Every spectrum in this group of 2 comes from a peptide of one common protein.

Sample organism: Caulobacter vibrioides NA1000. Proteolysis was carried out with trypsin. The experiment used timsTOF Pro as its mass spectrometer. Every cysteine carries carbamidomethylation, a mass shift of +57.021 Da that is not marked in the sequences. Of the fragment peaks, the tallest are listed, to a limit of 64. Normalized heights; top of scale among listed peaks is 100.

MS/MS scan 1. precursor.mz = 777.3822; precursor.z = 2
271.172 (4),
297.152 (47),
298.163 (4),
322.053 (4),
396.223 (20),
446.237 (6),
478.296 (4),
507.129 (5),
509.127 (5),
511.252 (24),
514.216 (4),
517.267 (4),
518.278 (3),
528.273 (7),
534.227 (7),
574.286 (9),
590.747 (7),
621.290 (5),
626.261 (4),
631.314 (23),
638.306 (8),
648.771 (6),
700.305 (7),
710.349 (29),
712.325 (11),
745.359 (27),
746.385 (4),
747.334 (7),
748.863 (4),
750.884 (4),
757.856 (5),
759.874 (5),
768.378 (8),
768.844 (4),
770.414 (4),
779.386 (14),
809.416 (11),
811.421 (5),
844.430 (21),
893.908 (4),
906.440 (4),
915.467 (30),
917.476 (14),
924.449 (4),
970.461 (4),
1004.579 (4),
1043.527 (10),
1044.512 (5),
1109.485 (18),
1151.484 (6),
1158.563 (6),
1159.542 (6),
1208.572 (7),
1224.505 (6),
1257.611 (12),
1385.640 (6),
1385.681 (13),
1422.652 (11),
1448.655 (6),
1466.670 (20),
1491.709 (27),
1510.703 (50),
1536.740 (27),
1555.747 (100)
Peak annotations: 446.237 y4 | 517.267 y5 | 574.286 y6 | 631.314 y7 | 745.359 y8 | 844.430 y9 | 915.467 y10 | 1043.527 y11 | 1158.563 y12 | 1257.611 y13 | 1385.681 y14 | 297.152 b3 | 396.223 b4 | 511.252 b5 | 710.349 b7 | 809.416 b8 | 621.290 b6-H2O | 906.440 b9-NH3 | 768.378 prec-H2O²⁺
Match: PAQVDQAVNGGAGVDR
Reliability: confident, 99%

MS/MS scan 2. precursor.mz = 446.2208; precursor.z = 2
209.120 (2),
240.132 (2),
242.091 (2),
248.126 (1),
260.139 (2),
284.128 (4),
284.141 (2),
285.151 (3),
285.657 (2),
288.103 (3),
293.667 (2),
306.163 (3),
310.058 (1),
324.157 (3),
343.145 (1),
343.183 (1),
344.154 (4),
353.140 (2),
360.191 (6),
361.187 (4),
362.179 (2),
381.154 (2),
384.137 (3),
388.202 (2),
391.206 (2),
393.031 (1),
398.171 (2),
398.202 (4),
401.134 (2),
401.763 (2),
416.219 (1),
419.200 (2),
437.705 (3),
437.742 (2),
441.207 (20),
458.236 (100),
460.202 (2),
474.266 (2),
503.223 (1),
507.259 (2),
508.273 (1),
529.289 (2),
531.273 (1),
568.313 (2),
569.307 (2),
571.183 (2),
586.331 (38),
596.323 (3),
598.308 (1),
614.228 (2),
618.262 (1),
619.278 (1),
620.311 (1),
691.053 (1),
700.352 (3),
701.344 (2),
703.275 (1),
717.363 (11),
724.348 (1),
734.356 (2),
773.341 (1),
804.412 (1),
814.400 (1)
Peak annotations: 361.187 y3 | 458.236 y4 | 586.331 y5 | 293.667 y5²⁺ | 717.363 y6 | 804.412 y7 | 344.154 y3-NH3 | 441.207 y4-NH3 | 568.313 y5-H2O | 569.307 y5-NH3 | 285.151 y5-NH3²⁺ | 700.352 y6-NH3 | 288.103 b3-H2O | 437.705 prec-NH3²⁺
Match: SSMKPADR
Reliability: confident, 99%

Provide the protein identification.
Glycosyltransferase (CCNA_00466, A0A0H3C5G9).

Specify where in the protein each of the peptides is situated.
PAQVDQAVNGGAGVDR (42-57), SSMKPADR (254-261).

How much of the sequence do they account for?
The sequence coverage is 24 of 414 residues, equal to 6%.